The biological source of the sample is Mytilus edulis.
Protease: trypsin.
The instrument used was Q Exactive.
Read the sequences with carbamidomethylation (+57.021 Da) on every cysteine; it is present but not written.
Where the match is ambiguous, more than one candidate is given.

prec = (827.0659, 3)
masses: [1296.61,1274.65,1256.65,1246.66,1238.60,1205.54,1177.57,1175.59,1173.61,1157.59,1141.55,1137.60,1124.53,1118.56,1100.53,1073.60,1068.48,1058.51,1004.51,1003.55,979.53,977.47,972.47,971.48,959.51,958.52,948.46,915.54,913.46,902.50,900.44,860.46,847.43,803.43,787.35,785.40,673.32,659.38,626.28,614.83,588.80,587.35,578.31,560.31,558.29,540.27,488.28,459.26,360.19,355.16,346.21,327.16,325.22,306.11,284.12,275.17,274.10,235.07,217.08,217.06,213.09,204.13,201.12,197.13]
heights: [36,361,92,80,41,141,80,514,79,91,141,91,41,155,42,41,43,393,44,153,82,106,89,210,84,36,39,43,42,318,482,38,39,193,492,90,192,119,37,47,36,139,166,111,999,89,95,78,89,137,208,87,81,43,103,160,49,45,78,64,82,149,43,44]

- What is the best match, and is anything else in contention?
  KPVYVTDVTDGVM(ox)SALNDPDAAGK (0.90)

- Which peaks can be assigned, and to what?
  y6 (558.29) | b11 (1175.59) | y8 (787.35) | y9 (900.44) | y11 (1058.51) | b12 (1274.65) | b8 (902.50) | y10 (971.48) | y4 (346.21) | b7 (803.43) | y7 (673.32) | y3 (275.17) | b10 (1118.56) | b9 (1003.55) | y2 (204.13) | y12-CH4SO (1141.55) | y12 (1205.54) | b5 (587.35) | internal PDAA (355.16) | internal PVYVT (560.31) | internal PDA (284.12) | b4 (488.28) | b12-H2O (1256.65) | b11-H2O (1157.59) | y6-H2O (540.27) | internal PVY (360.19) | internal DP (213.09) | b3 (325.22) | a12 (1246.66) | internal TD (217.08) | internal PVYV (459.26) | internal M(ox)S-H2O (217.06) | internal TDG (274.10) | internal M(ox)S (235.07) | internal PV (197.13) | internal M(ox)SA (306.11) | internal VT (201.12)